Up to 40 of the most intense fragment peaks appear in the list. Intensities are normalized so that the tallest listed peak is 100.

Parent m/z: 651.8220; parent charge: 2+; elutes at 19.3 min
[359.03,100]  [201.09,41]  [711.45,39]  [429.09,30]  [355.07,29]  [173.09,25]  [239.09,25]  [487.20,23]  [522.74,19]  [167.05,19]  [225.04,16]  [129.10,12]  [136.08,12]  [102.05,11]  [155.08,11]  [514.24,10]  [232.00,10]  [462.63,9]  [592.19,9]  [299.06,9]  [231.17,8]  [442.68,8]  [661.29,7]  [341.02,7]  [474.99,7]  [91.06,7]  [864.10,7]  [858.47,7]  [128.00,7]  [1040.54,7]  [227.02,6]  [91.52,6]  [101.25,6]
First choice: AEEDM(+15.99)PQRVVL, fairly confident
Modifications: oxidation on M5
Formula: C54H91N15O20S
Mass error: +0.7 ppm
Share of listed intensity explained: 29%
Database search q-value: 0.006
Protein: Mediator of DNA damage checkpoint protein 1 (MDC1, Q14676)
Position in protein: 431-441
Taxon: Homo sapiens
Annotation: [(201.09, "b2+"), (711.45, "y6+"), (173.09, "a2+"), (487.20, "b8++"), (102.05, "immonium E"), (592.19, "b5+"), (231.17, "y2+")]

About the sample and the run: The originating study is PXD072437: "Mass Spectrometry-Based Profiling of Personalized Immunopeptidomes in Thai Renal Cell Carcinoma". Sample from Homo sapiens. Experimental condition: material: kidney tumour tissue; clinical group: renal cell carcinoma; extract: HLA class I immunopeptides (W6/32 immunoprecipitation); fraction: 3. Note that the peptides were measured with no protease digestion. Instrument used: Q Exactive HF.